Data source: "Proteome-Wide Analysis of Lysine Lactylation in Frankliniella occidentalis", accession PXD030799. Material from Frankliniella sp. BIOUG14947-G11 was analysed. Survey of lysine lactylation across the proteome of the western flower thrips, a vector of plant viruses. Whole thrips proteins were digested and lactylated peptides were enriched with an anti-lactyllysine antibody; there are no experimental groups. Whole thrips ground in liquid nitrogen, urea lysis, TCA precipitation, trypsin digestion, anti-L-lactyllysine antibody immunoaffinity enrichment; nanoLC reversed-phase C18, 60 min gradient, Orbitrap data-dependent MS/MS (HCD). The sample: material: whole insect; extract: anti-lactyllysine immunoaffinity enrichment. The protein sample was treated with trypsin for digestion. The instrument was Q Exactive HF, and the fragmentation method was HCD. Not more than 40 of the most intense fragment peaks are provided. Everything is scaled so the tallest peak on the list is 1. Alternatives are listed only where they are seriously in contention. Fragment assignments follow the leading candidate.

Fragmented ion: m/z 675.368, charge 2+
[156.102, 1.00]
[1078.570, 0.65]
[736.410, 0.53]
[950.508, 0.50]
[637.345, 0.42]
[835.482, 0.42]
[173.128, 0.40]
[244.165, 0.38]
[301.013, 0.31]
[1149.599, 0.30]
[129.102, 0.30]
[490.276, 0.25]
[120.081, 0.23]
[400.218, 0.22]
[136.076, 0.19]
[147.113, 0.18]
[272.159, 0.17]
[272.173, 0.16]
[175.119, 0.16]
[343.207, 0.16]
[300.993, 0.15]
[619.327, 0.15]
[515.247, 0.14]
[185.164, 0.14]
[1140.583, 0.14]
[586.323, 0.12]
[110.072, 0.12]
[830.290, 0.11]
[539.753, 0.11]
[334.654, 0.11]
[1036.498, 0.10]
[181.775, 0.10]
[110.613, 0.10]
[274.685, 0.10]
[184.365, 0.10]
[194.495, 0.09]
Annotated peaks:
- y1 +R, 175.119
- y2 +P, 272.173
- y3 +A, 343.207
- y4 +F, 490.276
- y5 +F, 637.345
- y6 +V, 736.410
- y7 +V, 835.482
- y8 +D, 950.508
- y10 +AQ, 1149.599
- b2 +K(+72.02)A, 272.159
- b3 +Q, 400.218
- b4 +D, 515.247
- b9, 1078.570
- a1, 173.128
- a2, 244.165
- imm. F, 120.081
Proposed sequence: K(+72.02)AQDVVFFAPR, probable, 90%
PTMs: lactylation on K1
Cleavages seen: 10 of 10
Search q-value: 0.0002
Observed mass: 1348.721 Da